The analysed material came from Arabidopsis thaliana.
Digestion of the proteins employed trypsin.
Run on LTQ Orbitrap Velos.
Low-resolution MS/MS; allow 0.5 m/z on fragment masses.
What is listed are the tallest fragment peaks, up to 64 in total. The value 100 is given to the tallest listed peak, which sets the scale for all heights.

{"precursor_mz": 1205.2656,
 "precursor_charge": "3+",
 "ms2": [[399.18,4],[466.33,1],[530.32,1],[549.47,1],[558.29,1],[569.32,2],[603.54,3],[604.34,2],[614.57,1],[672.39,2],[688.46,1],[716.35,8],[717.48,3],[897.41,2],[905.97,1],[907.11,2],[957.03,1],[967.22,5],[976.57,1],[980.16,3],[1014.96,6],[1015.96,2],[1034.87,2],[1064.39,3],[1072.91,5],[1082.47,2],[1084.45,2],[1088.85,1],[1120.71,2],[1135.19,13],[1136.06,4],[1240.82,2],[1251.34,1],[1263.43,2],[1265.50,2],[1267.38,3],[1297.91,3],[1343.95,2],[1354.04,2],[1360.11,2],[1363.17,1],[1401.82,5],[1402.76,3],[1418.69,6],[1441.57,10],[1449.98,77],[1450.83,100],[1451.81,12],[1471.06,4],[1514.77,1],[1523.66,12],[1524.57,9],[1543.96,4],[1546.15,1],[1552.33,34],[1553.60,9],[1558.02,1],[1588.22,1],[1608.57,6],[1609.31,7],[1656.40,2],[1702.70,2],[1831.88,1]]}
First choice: VLWIGFPPTATQC[Carbamidomethyl]NDEQILHN[Deamidated]AMILFGEIER
Confidence: outside chance, 35%
Other contenders: VLWIGFPPTATQC[Carbamidomethyl]N[Deamidated]DEQILHNAMILFGEIER - outside chance, 20%; VLWIGFPPTATQ[Deamidated]C[Carbamidomethyl]NDEQILHNAMILFGEIER - outside chance, 15%; VLWIGFPPTATQC[Carbamidomethyl]NDEQ[Deamidated]ILHNAMILFGEIER - outside chance, 10%
Measured neutral mass: 3612.775 Da
Peak annotations for the first candidate:
603.54: y(5)
716.35: b(6)
717.48: b(6)+i
1014.96: y(17)(2+)
1072.91: y(28)(3+)
1441.57: y(25)-NH3(2+)
1449.98: y(25)(2+)
1523.66: y(26)(2+)
1543.96: y(13)
1608.57: y(28)(2+)